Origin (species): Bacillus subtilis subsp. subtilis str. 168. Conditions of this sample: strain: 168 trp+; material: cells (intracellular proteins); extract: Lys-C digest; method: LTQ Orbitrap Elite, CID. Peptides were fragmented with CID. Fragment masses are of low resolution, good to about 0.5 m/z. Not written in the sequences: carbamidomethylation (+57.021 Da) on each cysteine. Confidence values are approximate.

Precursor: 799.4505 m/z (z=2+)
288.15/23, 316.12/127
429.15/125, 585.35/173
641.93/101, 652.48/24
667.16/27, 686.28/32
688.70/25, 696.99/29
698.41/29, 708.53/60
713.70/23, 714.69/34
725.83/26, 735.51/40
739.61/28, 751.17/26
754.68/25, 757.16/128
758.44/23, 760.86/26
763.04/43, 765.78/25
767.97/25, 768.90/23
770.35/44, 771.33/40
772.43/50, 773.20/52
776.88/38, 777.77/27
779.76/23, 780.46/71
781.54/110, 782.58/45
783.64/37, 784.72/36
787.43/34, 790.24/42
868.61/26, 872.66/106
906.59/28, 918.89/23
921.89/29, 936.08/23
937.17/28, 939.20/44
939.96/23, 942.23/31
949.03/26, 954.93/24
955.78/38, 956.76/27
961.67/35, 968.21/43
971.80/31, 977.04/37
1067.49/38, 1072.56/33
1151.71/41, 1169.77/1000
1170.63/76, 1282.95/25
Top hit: (+26)-TGMLPTVDIIELAAK
Estimated confidence: probable, 90%
Calculated mass: 1596.8797 Da; Error: +4.2 ppm; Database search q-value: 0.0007; Species: Bacillus subtilis; Order not shown by the fragments: T1-M3, T6-V7, E11-K15
Peak labels:
288.15/23 a_3, 316.12/127 b_3
429.15/125 b_4, 585.35/173 y_11^2
641.93/101 y_12^2, 652.48/24 none
667.16/27 none, 686.28/32 none
688.70/25 none, 696.99/29 none
698.41/29 none, 708.53/60 none
713.70/23 none, 714.69/34 none
725.83/26 none, 735.51/40 none
739.61/28 none, 751.17/26 none
754.68/25 none, 757.16/128 y_7
758.44/23 none, 760.86/26 none
763.04/43 none, 765.78/25 none
767.97/25 none, 768.90/23 none
770.35/44 none, 771.33/40 none
772.43/50 none, 773.20/52 none
776.88/38 none, 777.77/27 none
779.76/23 none, 780.46/71 none
781.54/110 none, 782.58/45 none
783.64/37 none, 784.72/36 none
787.43/34 none, 790.24/42 none
868.61/26 none, 872.66/106 y_8
906.59/28 none, 918.89/23 none
921.89/29 none, 936.08/23 none
937.17/28 none, 939.20/44 none
939.96/23 none, 942.23/31 none
949.03/26 none, 954.93/24 none
955.78/38 none, 956.76/27 none
961.67/35 none, 968.21/43 none
971.80/31 none, 977.04/37 none
1067.49/38 b_10, 1072.56/33 y_10
1151.71/41 y_11-H2O, 1169.77/1000 y_11
1170.63/76 y_11+i, 1282.95/25 none